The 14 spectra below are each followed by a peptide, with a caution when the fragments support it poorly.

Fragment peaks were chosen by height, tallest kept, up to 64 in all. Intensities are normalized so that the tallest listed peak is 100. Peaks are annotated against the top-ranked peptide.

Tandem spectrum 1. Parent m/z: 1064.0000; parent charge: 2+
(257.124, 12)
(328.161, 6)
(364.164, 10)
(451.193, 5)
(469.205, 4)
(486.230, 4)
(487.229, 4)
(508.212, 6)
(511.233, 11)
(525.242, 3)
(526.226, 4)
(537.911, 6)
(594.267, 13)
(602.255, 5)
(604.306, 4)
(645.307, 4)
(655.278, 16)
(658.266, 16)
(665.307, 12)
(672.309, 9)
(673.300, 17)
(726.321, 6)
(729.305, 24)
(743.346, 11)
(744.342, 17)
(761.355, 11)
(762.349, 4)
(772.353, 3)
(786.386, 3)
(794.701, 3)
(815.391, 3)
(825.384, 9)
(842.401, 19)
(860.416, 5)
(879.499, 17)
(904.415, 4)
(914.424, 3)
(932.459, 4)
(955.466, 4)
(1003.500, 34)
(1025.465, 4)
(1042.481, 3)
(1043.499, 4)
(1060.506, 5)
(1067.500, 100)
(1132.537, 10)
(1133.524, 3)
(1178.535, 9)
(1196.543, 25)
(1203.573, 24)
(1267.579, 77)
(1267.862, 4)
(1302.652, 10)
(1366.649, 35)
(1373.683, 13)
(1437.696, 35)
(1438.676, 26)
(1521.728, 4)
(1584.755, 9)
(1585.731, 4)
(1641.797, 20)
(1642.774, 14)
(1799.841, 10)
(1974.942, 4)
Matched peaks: y3 = 364.164, y4 = 511.233, y5 = 658.266, y6 = 729.305, y9 = 1067.500, y10 = 1196.543, y11 = 1267.579, y12 = 1366.649, y13 = 1437.696, y14 = 1584.755, y17 = 1799.841, b3 = 257.124, b4 = 328.161, b6 = 486.230, b9 = 761.355, b12 = 1060.506, y5-CH4SO = 594.267, y6-CH4SO = 665.307, y9-CH4SO = 1003.500, y10-CH4SO = 1132.537, y10-H2O = 1178.535, y11-CH4SO = 1203.573, y12-CH4SO = 1302.652, y13-CH4SO = 1373.683, b6-NH3 = 469.205, b7-H2O = 525.242, b7-NH3 = 526.226, b8-H2O = 672.309, b8-NH3 = 673.300, b9-H2O = 743.346
Match: AANAGTGFAVAEPQIAM(+15.99)FC(+57.02)GK, very high, 99%

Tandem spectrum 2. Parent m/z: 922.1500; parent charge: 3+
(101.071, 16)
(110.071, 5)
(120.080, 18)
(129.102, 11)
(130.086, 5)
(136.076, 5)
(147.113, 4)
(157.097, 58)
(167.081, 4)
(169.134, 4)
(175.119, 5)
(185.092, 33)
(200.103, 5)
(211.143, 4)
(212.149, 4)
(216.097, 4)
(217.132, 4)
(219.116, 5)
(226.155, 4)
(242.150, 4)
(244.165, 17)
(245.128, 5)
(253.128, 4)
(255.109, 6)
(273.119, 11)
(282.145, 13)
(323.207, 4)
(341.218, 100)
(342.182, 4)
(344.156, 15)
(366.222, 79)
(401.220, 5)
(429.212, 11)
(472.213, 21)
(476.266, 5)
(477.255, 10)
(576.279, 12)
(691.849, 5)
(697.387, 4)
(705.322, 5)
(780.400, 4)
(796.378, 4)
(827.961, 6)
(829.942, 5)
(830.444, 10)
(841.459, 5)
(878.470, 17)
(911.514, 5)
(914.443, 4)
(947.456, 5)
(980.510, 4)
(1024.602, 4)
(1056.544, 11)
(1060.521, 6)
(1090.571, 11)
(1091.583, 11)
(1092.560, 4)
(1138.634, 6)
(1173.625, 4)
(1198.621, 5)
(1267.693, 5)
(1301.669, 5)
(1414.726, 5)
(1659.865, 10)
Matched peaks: y1 = 147.113, y2 = 244.165, y3 = 341.218, y6 = 697.387, y8 = 911.514, y9 = 1024.602, y11 = 1267.693, y14²⁺ = 829.942, y15²⁺ = 878.470, y1-H2O = 129.102, y1-NH3 = 130.086, y2-H2O = 226.155, y3-H2O = 323.207, b4-H2O²⁺ = 200.103, internal SPP = 282.145, internal PPF = 342.182, internal SPPF = 429.212, immonium Q = 101.071, immonium F = 120.080, immonium Y = 136.076, y14²⁺+i = 830.444
Match: NSKSTYIKSPPFFENLTLDLQPPK, high, 90%

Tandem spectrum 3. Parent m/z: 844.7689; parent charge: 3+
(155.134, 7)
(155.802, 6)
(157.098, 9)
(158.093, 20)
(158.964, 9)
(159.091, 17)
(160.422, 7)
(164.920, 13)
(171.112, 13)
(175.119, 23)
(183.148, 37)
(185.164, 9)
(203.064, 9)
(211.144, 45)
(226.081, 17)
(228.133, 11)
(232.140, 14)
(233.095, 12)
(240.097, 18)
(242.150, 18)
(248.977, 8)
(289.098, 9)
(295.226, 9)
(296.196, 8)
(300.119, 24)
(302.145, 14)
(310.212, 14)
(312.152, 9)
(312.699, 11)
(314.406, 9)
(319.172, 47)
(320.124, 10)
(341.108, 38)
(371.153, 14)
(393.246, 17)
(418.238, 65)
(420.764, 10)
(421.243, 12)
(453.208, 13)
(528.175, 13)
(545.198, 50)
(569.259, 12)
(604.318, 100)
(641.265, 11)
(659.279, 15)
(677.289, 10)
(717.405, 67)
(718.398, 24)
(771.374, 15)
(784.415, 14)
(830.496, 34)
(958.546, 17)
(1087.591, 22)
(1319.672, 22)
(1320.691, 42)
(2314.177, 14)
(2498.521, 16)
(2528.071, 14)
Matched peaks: y1 = 175.119, y2 = 232.140, y3 = 319.172, y4 = 418.238, y5 = 604.318, y6 = 717.405, y7 = 830.496, y8 = 958.546, y9 = 1087.591, y11 = 1319.672, y1-NH3 = 158.093, y3-NH3 = 302.145, b2-H2O = 226.081, b3-H2O = 341.108, b5-H2O = 545.198, internal GL = 171.112, internal PL-CO = 183.148, internal PL = 211.144, internal VQ = 228.133, internal TM = 233.095, internal QL = 242.150, internal PLV = 310.212, internal DFG = 320.124, immonium W = 159.091
Match: ENDFGLVQPLVTMEQLLWVSGR as its M+1 isotope, high, 85%

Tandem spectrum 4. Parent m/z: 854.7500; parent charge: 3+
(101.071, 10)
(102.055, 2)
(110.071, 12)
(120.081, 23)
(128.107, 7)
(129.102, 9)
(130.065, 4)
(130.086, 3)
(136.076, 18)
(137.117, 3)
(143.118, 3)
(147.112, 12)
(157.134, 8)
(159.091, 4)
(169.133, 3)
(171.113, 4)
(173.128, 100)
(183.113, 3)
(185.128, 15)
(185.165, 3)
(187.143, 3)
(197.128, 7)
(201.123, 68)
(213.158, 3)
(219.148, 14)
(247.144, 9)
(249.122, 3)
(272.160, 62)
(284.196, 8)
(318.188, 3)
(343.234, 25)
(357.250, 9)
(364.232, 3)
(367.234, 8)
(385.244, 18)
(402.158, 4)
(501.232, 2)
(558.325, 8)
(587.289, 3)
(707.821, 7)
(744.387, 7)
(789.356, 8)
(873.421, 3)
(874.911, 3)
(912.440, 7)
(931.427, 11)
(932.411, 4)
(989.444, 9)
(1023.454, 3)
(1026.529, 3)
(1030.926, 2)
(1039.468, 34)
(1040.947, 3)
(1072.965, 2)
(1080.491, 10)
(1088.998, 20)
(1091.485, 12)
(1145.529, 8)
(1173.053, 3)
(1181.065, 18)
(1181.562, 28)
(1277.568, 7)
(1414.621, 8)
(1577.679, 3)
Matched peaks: y1 = 147.112, y3 = 343.234, y5 = 558.325, y7 = 744.387, y8 = 873.421, y10 = 1091.485, y11 = 1277.568, y12 = 1414.621, y12²⁺ = 707.821, y13 = 1577.679, y13²⁺ = 789.356, y16²⁺ = 931.427, y18²⁺ = 1039.468, y19²⁺ = 1088.998, y20²⁺ = 1145.529, y21²⁺ = 1181.065, b2 = 201.123, b3 = 272.160, b4 = 385.244, y1-H2O = 129.102, y1-NH3 = 130.086, y19-NH3²⁺ = 1080.491, b2-H2O = 183.113, b4-H2O = 367.234, a2 = 173.128, a4 = 357.250, internal VA-CO = 143.118, internal AL-CO = 157.134, internal PV-CO = 169.133, internal VA = 171.113, internal AL = 185.128, internal LV-CO = 185.165, internal PV = 197.128, internal LV = 213.158, internal VAL = 284.196, internal TDNA = 402.158, immonium Q = 101.071, immonium E = 102.055, immonium H = 110.071, immonium Y = 136.076, immonium W = 159.091, y21²⁺+i = 1181.562
Match: TVALVTDNAVYHWSMEGESQPVK as its M+1 isotope, high, 90%

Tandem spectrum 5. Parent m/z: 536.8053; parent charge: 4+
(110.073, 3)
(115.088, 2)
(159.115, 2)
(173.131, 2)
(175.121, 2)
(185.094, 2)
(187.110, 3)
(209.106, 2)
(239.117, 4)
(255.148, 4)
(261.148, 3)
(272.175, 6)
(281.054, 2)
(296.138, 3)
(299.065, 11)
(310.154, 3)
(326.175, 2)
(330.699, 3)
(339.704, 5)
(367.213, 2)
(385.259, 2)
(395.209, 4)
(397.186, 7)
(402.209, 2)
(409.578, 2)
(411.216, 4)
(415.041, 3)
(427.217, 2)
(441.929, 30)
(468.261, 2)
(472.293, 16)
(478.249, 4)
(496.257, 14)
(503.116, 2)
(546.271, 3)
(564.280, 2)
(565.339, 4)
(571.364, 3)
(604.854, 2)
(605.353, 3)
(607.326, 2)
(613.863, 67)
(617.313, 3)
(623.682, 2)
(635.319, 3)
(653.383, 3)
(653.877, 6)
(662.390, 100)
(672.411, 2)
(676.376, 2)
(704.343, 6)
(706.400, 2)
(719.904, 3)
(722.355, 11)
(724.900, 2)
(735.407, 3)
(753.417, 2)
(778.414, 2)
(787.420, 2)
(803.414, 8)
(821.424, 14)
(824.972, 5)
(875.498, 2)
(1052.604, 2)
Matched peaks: y9²⁺ = 565.339, y10²⁺ = 613.863, y10³⁺ = 409.578, y11²⁺ = 662.390, y11³⁺ = 441.929, y12²⁺ = 719.904, y14²⁺ = 824.972, y15²⁺ = 875.498, y17³⁺ = 653.383, b2 = 187.110, b4 = 395.209, b5 = 496.257, b7 = 706.400, b8 = 821.424, b8²⁺ = 411.216, y10-H2O²⁺ = 604.854, y10-NH3²⁺ = 605.353, y11-NH3²⁺ = 653.877, b5-H2O = 478.249, b8-H2O = 803.414, b8-H2O²⁺ = 402.209, a2 = 159.115, internal TPLD = 427.217, immonium H = 110.073
Match: VSAHTPLDPPMREALKLRI, high, 90%

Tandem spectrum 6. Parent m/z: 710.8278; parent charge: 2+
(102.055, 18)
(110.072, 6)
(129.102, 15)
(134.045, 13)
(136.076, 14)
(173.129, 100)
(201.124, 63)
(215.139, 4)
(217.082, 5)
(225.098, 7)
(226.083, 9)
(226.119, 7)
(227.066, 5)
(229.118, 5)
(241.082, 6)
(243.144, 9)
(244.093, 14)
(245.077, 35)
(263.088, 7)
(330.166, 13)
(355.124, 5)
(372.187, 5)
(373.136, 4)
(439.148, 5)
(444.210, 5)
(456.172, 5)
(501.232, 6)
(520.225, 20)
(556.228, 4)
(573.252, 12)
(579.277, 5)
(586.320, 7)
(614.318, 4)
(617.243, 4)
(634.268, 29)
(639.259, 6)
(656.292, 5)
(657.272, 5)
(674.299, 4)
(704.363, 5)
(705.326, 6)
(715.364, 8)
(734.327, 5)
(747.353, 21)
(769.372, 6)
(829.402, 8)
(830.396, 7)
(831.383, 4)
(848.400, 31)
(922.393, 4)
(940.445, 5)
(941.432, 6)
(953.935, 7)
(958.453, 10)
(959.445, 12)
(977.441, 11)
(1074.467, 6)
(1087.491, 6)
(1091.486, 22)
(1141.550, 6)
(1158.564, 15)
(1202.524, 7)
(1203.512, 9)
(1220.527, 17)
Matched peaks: y1 = 134.045, y2 = 263.088, y4 = 520.225, y5 = 634.268, y6 = 747.353, y7 = 848.400, y8 = 977.441, y9 = 1091.486, y10 = 1220.527, b2 = 201.124, b3 = 330.166, b4 = 444.210, b5 = 573.252, b6 = 674.299, b10 = 1158.564, y2-H2O = 245.077, y5-NH3 = 617.243, y7-H2O = 830.396, y9-NH3 = 1074.467, y10-H2O = 1202.524, y10-NH3 = 1203.512, b5-NH3 = 556.228, b6-H2O = 656.292, b6-NH3 = 657.272, b7-H2O = 769.372, a2 = 173.129, internal TL = 215.139, internal EN-H2O = 226.083, internal NK = 243.144, internal EN = 244.093, internal ENE-H2O = 355.124, internal NKE = 372.187, internal ENE = 373.136, internal NKEE = 501.232, immonium E = 102.055
Match: SLENETLNKEED, very high, 99%

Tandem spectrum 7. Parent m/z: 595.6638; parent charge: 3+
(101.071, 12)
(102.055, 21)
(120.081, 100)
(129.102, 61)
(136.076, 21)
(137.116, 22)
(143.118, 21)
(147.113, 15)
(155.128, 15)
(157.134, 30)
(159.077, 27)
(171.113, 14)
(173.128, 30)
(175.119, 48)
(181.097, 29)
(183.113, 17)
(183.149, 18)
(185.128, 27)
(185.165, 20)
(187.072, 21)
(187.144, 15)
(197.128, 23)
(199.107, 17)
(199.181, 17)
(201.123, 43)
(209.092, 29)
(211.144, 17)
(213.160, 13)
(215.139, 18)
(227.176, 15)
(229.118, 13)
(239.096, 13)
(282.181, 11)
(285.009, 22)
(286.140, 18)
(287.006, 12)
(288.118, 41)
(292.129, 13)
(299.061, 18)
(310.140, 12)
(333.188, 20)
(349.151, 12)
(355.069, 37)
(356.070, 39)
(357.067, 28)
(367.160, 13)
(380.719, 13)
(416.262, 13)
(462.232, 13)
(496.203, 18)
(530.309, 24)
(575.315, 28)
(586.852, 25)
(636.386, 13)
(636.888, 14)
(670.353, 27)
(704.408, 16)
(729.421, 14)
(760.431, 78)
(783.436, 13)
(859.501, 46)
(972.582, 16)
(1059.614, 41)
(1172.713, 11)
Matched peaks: y1 = 175.119, y3 = 333.188, y4 = 462.232, y5 = 575.315, y7 = 760.431, y7²⁺ = 380.719, y8 = 859.501, y9 = 972.582, y10 = 1059.614, y10²⁺ = 530.309, y11 = 1172.713, y11²⁺ = 586.852, y12²⁺ = 636.386, y14²⁺ = 729.421, b2-H2O = 209.092, b3-H2O = 310.140, b4-H2O = 367.160, b5-H2O = 496.203, a1 = 102.055, a2 = 199.107, internal GEV = 286.140, internal TGE = 288.118, y12²⁺+i = 636.888
Match: EPTGEVLSLVGKLEGTR, very high, 99%

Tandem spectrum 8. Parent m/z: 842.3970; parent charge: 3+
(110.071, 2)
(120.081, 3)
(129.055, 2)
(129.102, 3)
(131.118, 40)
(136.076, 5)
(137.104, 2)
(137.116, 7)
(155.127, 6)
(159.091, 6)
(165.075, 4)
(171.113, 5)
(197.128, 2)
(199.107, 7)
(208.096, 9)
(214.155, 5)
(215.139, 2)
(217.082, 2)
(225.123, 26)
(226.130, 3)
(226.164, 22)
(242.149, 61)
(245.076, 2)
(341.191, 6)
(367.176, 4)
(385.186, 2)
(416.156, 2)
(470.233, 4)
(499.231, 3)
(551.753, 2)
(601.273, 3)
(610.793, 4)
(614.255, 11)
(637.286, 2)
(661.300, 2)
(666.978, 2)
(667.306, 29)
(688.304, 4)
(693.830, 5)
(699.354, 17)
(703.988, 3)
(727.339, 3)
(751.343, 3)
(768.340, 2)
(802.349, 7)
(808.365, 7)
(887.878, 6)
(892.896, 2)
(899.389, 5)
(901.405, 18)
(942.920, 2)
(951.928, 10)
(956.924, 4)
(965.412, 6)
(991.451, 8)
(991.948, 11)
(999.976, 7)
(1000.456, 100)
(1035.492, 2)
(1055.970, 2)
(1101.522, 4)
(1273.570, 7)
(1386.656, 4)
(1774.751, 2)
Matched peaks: y14²⁺ = 808.365, y15²⁺ = 901.405, y16²⁺ = 951.928, y17²⁺ = 1000.456, y1-H2O = 129.102, y16-H2O²⁺ = 942.920, y17-H2O²⁺ = 991.451, y18-NH3²⁺ = 1055.970, internal PTW-H2O = 367.176, internal PTW = 385.186, internal WND = 416.156, internal PTWN = 499.231, internal PTWND = 614.255, internal PTWNDL = 727.339, immonium Y = 136.076, immonium W = 159.091, y17-H2O²⁺+i = 991.948
Match: QRLQPTWNDLGDKYNSM(+15.99)EDAK, low, 55%; alternatively LQSSLQSQRSSQQRENDEEM(+15.99)K as its M+1 isotope, very low, 5%
Another sequence also explains some of the peaks.

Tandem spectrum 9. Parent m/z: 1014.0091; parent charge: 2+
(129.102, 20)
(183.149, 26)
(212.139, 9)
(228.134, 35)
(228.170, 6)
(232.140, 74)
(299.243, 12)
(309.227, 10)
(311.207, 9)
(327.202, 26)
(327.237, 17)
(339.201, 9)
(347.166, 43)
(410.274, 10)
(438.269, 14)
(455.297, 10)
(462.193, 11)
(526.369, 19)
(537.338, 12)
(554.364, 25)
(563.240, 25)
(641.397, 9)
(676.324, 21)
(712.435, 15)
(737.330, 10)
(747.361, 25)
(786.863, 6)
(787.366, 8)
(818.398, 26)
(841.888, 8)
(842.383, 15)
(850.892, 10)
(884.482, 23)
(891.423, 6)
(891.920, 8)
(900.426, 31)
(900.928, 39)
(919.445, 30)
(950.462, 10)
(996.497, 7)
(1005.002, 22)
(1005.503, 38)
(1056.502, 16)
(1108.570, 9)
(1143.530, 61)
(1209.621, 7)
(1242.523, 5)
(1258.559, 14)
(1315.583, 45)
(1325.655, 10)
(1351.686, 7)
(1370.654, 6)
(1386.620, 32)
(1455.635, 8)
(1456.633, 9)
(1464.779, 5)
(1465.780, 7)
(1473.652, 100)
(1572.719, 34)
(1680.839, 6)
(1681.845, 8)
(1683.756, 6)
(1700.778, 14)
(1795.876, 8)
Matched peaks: y2 = 232.140, y3 = 347.166, y4 = 462.193, y5 = 563.240, y6 = 676.324, y7 = 747.361, y8 = 818.398, y9 = 919.445, y10 = 1056.502, y11 = 1143.530, y12 = 1258.559, y13 = 1315.583, y14 = 1386.620, y15 = 1473.652, y15²⁺ = 737.330, y16 = 1572.719, y16²⁺ = 786.863, y17 = 1700.778, y17²⁺ = 850.892, y18²⁺ = 900.426, b2 = 228.170, b3 = 327.237, b4 = 455.297, b5 = 554.364, b6 = 641.397, b7 = 712.435, b9 = 884.482, b11 = 1108.570, b12 = 1209.621, b14 = 1351.686, b15 = 1464.779, b17 = 1680.839, b18 = 1795.876, y15-H2O = 1455.635, y15-NH3 = 1456.633, y17-NH3 = 1683.756, y17-H2O²⁺ = 841.888, y17-NH3²⁺ = 842.383, y18-H2O²⁺ = 891.423, y18-NH3²⁺ = 891.920, b3-H2O = 309.227, b4-NH3 = 438.269, b5-NH3 = 537.338, a3 = 299.243, a5 = 526.369, parent-H2O²⁺ = 1005.002, parent-NH3²⁺ = 1005.503, internal VQ = 228.134, internal VVQ = 327.202, y16²⁺+i = 787.366, y18²⁺+i = 900.928, b15+i = 1465.780, b17+i = 1681.845
Match: KVVQVSAGDSHTAALTDDGR, very high, 99%

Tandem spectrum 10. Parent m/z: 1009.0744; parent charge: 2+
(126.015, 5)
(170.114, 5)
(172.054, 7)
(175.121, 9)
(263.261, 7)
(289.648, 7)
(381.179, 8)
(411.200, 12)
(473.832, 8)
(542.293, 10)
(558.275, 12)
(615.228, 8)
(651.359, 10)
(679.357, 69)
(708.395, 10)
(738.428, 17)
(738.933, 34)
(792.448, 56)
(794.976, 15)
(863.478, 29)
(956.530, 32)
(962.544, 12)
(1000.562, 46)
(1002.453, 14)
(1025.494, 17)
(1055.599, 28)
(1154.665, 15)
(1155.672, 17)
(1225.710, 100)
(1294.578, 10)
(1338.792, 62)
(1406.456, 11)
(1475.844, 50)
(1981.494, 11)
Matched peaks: y1 = 175.121, y8 = 956.530, y9 = 1055.599, y10 = 1154.665, y11 = 1225.710, y12 = 1338.792, y13 = 1475.844, y13²⁺ = 738.428, y14²⁺ = 794.976, b6 = 542.293, b7 = 679.357, b8 = 792.448, b9 = 863.478, b10 = 962.544, b5-H2O = 411.200, a7 = 651.359, parent-NH3²⁺ = 1000.562, y10+i = 1155.672
Match: AGQTALHIAVVNQNVNLVR, high, 90%

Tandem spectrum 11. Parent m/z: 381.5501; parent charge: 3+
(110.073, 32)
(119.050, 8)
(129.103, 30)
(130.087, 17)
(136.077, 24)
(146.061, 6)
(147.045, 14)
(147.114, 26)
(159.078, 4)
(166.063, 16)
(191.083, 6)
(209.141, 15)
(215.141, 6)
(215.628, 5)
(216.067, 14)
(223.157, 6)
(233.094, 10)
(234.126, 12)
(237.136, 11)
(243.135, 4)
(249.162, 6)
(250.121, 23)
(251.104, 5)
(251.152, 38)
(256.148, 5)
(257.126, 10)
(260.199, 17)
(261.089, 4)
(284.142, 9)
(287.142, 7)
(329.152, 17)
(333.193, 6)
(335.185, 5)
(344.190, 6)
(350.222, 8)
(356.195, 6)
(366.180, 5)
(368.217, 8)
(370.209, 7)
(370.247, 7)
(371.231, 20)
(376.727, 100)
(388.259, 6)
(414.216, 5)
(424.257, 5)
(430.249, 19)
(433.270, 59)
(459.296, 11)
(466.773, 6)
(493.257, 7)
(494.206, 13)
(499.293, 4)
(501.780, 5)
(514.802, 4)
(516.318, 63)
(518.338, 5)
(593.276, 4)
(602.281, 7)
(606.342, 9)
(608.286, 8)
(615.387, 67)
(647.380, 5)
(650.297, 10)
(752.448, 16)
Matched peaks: y1 = 147.114, y2 = 260.199, y3 = 388.259, y4 = 459.296, y5 = 516.318, y6 = 615.387, y7 = 752.448, y7²⁺ = 376.727, y8²⁺ = 433.270, y9²⁺ = 514.802, y1-H2O = 129.103, y1-NH3 = 130.087, y3-H2O = 370.247, y3-NH3 = 371.231, y5-NH3 = 499.293, y7-NH3²⁺ = 368.217, b2-NH3 = 261.089, a2 = 250.121, internal HV-CO = 209.141, internal IH-CO = 223.157, internal HV = 237.136, internal IH = 251.152, internal GAQ = 257.126, internal IHV = 350.222, internal VGAQ = 356.195, internal GAQL = 370.209, internal YIH = 414.216, immonium H = 110.073, immonium Y = 136.077
Match: NYIHVGAQLK, very high, 99%

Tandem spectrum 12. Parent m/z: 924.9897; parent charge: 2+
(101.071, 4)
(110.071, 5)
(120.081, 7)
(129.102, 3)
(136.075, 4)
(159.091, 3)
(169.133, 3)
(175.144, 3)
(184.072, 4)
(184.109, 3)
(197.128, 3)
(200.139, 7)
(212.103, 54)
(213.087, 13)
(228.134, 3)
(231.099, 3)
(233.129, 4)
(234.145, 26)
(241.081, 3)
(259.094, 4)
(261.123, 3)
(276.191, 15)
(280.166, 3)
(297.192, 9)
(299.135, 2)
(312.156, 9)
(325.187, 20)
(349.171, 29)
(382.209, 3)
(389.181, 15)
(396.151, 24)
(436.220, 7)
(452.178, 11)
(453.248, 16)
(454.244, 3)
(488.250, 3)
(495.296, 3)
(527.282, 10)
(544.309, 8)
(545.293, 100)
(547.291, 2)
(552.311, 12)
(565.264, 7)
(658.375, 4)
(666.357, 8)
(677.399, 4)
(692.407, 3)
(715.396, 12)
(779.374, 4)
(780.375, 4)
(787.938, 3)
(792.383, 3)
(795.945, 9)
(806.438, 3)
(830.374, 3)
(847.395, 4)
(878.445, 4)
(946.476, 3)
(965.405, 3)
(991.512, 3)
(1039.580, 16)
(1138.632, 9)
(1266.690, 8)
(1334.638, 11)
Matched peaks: y2 = 234.145, y3 = 349.171, y5 = 545.293, y6 = 658.375, y7 = 715.396, y10 = 1039.580, y11 = 1138.632, y12 = 1266.690, y15²⁺ = 795.945, b2 = 259.094, y1-H2O = 129.102, y5-H2O = 527.282, b2-H2O = 241.081, b4-H2O = 452.178, b5-H2O = 565.264, b7-H2O = 792.383, a2 = 231.099, internal PV-CO = 169.133, internal PN-CO = 184.109, internal PV = 197.128, internal NI-CO = 200.139, internal PN = 212.103, internal NI = 228.134, internal PVN(+0.98) = 312.156, internal PNI = 325.187, internal NPLG = 382.209, internal PNIQ = 453.248, internal PNIQV = 552.311, internal PNIQVN = 666.357, immonium Q = 101.071
Match: EEPNIQVNPLGIPVN(+0.98)SK, very high, 99%

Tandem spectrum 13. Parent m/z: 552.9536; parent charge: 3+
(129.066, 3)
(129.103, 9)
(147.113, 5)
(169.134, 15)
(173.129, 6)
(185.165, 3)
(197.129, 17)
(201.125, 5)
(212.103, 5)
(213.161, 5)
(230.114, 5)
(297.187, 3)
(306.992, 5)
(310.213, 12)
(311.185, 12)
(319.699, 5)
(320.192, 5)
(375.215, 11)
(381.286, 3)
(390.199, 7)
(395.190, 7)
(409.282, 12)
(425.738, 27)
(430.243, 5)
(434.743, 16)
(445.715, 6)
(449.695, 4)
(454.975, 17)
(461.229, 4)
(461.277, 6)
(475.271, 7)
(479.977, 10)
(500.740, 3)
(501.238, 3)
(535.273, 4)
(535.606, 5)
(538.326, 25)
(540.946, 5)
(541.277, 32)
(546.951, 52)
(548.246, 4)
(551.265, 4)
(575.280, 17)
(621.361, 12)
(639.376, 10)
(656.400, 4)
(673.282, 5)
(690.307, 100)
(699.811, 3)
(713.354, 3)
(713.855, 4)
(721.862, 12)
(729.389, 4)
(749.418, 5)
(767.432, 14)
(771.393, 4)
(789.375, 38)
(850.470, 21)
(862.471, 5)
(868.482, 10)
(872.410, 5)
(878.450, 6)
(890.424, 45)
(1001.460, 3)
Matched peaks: y1 = 147.113, y3 = 390.199, y5 = 575.280, y6 = 690.307, y7 = 789.375, y7²⁺ = 395.190, y8 = 890.424, y8²⁺ = 445.715, b2 = 197.129, b3 = 310.213, b4 = 409.282, b5 = 538.326, b6 = 639.376, b7 = 767.432, b8 = 868.482, y1-H2O = 129.103, y6-NH3 = 673.282, y8-H2O = 872.410, y9-NH3 = 1001.460, y9-H2O²⁺ = 500.740, y10-H2O²⁺ = 551.265, y13-H2O²⁺ = 721.862, y14-H2O²⁺ = 771.393, b6-H2O = 621.361, b7-H2O = 749.418, b8-H2O = 850.470, a2 = 169.134, a4 = 381.286, parent-H2O³⁺ = 546.951, internal TV-CO = 173.129, internal VL-CO = 185.165, internal TV = 201.125, internal TQ-H2O = 212.103, internal VL = 213.161, internal TQ = 230.114, y9-H2O²⁺+i = 501.238
Match: PVLVETQTVDNANEK, very high, 99%

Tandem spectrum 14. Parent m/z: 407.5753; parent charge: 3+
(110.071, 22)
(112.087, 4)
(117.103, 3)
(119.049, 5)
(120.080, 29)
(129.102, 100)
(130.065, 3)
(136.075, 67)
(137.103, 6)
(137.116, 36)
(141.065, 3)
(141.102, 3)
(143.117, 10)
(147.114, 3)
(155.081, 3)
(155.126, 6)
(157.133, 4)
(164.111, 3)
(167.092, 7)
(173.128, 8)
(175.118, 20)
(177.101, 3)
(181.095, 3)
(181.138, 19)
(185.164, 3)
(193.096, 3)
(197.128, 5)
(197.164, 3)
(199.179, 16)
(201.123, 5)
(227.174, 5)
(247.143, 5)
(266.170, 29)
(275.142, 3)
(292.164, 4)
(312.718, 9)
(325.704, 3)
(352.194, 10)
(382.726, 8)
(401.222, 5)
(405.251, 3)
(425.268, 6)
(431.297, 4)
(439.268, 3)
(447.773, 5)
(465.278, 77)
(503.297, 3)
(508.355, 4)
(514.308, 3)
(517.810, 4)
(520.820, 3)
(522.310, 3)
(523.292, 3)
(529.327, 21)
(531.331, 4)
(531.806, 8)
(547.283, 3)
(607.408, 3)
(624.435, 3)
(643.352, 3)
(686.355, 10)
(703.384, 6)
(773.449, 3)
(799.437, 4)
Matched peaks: y1 = 175.118, y4 = 531.331, y4²⁺ = 266.170, y6 = 703.384, y6²⁺ = 352.194, y8²⁺ = 465.278, y9²⁺ = 529.327, b2 = 292.164, b3 = 405.251, y3-NH3 = 401.222, y4-NH3 = 514.308, y6-NH3 = 686.355, y7-NH3 = 799.437, immonium R-NH3 = 112.087, immonium Y = 136.075
Match: YKLLGDLSRR, very high, 99%

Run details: Species of origin: Homo sapiens. The fragments were produced by HCD.